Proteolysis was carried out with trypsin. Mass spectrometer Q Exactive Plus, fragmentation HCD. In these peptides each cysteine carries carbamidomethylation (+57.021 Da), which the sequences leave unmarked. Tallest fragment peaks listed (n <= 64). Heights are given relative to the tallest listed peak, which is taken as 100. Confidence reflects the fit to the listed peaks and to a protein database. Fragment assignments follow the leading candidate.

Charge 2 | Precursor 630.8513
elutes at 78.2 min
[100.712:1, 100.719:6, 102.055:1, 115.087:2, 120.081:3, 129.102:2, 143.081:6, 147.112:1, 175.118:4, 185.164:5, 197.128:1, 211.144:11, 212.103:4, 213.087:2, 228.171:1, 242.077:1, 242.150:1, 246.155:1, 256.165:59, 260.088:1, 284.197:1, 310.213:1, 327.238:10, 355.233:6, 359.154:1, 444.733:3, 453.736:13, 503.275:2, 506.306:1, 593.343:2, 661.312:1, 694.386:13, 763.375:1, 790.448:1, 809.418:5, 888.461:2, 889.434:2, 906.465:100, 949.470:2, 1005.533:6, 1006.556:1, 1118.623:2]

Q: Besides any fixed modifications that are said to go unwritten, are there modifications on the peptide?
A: No, there is none to report.

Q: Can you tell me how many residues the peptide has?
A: The peptide is 12 residues long.

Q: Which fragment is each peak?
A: y1 +R (175.12) | y2 +A (246.16) | y4 +FI (506.31) | y5 +S (593.34) | y6 +T (694.39) | y7 +D (809.42) | y8 +P (906.47) | y8++ (453.74) | y9 +V (1005.53) | y9++ (503.28) | y10 +L (1118.62) | b2 +AA (143.08) | b3 +L (256.17) | b4 +V (355.23) | y8-H2O (888.46) | y8-NH3 (889.43) | y8-H2O++ (444.73) | a2 (115.09) | a3 (228.17) | a4 (327.24) | VP internal (197.13) | PD internal (213.09) | ALV internal (284.20) | LVP internal (310.21) | PDTSFI internal (661.31) | imm F (120.08)

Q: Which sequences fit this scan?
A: AALVPDTSFIAR (prob. 0.99)

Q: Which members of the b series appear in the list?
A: b2, b3 and b4.